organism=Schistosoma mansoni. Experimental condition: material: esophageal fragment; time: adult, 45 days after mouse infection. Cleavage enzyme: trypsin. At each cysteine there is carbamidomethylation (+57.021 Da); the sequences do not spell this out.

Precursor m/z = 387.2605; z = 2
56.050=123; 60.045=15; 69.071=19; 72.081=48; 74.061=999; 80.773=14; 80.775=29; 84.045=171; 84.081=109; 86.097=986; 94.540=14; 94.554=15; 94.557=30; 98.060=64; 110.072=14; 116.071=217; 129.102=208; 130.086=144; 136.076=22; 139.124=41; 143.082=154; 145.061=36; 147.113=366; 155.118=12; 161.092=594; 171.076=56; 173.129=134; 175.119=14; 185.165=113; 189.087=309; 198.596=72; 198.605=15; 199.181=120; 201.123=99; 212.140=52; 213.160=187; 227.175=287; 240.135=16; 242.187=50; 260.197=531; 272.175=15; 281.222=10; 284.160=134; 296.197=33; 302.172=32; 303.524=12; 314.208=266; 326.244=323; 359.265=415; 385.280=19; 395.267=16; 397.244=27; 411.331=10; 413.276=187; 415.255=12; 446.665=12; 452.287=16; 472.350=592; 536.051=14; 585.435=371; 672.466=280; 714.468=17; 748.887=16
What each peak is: 147.113 is y1; 260.197 is y2; 359.265 is y3; 472.350 is y4; 585.435 is y5; 672.466 is y6; 189.087 is b2; 302.172 is b3; 415.255 is b4; 129.102 is y1-H2O; 130.086 is y1-NH3; 242.187 is y2-H2O; 171.076 is b2-H2O; 284.160 is b3-H2O; 397.244 is b4-H2O; 74.061 is a1; 161.092 is a2; 173.129 is internal-SI-CO; 185.165 is internal-IV-CO; 199.181 is internal-II-CO; 201.123 is internal-SI; 213.160 is internal-IV; 227.175 is internal-II; 296.197 is internal-SII-H2O; 314.208 is internal-SII; 326.244 is internal-IIV; 413.276 is internal-SIIV; 60.045 is immonium S; 72.081 is immonium V; 84.081 is immonium K-NH3; 86.097 is immonium L/I
Best candidate: TSIIVIK [99%]
PTMs: none; Elemental formula: C36H68N8O10; Precursor error: +0.8 ppm; Matched intensity: 86%; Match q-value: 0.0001; Measured neutral mass: 772.506 Da; Order not fixed by the main ion series: none